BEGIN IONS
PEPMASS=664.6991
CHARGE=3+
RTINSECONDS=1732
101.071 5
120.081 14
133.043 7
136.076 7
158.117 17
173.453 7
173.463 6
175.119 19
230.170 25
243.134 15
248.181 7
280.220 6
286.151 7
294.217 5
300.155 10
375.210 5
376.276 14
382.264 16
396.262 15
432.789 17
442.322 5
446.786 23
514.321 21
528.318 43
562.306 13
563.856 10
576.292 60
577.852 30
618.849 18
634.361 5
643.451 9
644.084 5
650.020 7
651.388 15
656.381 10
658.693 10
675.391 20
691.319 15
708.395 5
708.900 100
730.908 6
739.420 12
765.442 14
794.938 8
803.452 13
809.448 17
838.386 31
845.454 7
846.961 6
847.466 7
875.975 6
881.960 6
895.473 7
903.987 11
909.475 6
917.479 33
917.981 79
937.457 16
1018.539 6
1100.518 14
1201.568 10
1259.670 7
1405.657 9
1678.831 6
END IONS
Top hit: (tmt)-K(tmt)GFTYVFDLC(cam)QR (near certain, 99%)
Formula: C86[13C]8H144N20[15N]2O23S | Theoretical neutral mass: 1991.0704 Da | Precursor mass error: +2.5 ppm | Intensity explained: 51% | Backbone bonds with an ion: 10 of 11 | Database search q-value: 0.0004 | Protein's organism: Homo sapiens | Order not fixed by the main ion series: G2-F3
Assigned peaks: immonium Q 101.071 | immonium F 120.081 | immonium C(cam) 133.043 | immonium Y 136.076 | y1 175.119 | cleaved tag 230.170 | y2-NH3 286.151 | b1++ 294.217 | b3++ 396.262 | b4++ 446.786 | b5++ 528.318 | y4 576.292 | b6++ 577.852 | b7++ 651.388 | parent-H2O+++ 658.693 | y5 691.319 | b8++ 708.900 | b9++ 765.442 | y6 838.386 | b10++ 845.454 | y7 937.457 | y8 1100.518 | y9 1201.568 | y11 1405.657

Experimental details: The sample originates from Homo sapiens. Sample details: material: sperm from semen; clinical group: normal. Digestion protease: trypsin. Fragmentation was carried out by HCD, with Orbitrap Fusion as the instrument.